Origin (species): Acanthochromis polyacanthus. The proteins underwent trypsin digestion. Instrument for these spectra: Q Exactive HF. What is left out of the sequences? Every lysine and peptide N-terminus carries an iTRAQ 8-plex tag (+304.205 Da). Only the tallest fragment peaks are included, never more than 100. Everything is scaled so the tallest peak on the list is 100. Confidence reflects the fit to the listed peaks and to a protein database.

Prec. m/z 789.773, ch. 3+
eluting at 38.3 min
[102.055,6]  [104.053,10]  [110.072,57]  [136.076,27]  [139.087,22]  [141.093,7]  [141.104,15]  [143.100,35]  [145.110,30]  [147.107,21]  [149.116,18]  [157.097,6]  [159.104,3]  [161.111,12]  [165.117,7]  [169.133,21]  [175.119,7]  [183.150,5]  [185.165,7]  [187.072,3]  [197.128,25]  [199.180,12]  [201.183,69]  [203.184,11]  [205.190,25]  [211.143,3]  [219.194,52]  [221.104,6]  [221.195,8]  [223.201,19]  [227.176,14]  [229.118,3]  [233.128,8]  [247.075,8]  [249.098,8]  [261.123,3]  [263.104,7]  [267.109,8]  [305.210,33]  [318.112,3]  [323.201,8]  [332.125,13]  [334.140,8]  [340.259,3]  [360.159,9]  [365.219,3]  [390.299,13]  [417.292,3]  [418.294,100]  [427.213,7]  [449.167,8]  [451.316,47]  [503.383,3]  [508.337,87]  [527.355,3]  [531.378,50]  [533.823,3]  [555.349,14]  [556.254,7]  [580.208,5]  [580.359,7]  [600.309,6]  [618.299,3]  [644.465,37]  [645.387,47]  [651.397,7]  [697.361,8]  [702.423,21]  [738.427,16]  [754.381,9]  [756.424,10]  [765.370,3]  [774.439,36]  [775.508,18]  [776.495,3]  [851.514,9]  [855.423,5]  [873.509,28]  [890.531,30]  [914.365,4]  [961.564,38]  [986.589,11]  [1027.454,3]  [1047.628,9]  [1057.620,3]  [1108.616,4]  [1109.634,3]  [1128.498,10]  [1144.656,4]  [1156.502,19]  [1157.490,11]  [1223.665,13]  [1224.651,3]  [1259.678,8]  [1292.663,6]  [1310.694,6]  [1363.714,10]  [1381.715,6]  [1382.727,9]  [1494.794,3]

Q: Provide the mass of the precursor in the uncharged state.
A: M = (m/z − 1.00728) × 3 = 2366.297 Da.

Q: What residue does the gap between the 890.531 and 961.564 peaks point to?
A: They sit 71.033 apart, and that matches alanine (A) (residue mass 71.037).

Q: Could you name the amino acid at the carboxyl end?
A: Lysine (K)

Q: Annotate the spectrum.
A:
y1 +K 451.316
y2 +G 508.337
y3 +H 645.387
y3^2 323.201
y4 +E 774.439
y5 +V 873.509
y6 +L 986.589
y7 +A 1057.620
y8 +S 1144.656
y9 +D 1259.678
b1 +I 418.294
b2 +I 531.378
b3 +L 644.465
b4 +M 775.508
b5 +D 890.531
b6 +A 961.564
b7 +F 1108.616
b8 +D 1223.665
b9 +S 1310.694
b10 +A 1381.715
b11 +L 1494.794
y4-H2O 756.424
b9-H2O 1292.663
b10-H2O 1363.714
a1 390.299
a2 503.383
internal DA 187.072
internal IL-CO 199.180
internal IL 227.176
internal VE 229.118
internal MD 247.075
internal EH-H2O 249.098
internal FD 263.104
internal EH 267.109
internal MDA 318.112
internal DAF 334.140
internal LMD 360.159
internal DAFD 449.167
E immonium 102.055
M immonium 104.053
H immonium 110.072
tag ion 305.210
b10 iso1 1382.727

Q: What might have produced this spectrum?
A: IILMDAFDSALVEHGK (prob. 99%)
Likely co-fragmented peptide: IHFPLATYAPVISAEK, charge 3, m/z 789.13; its peaks: b2 555.349, y2 580.359, y3 651.397, b3 702.423, y4 738.427, y5 851.514, y7 1047.628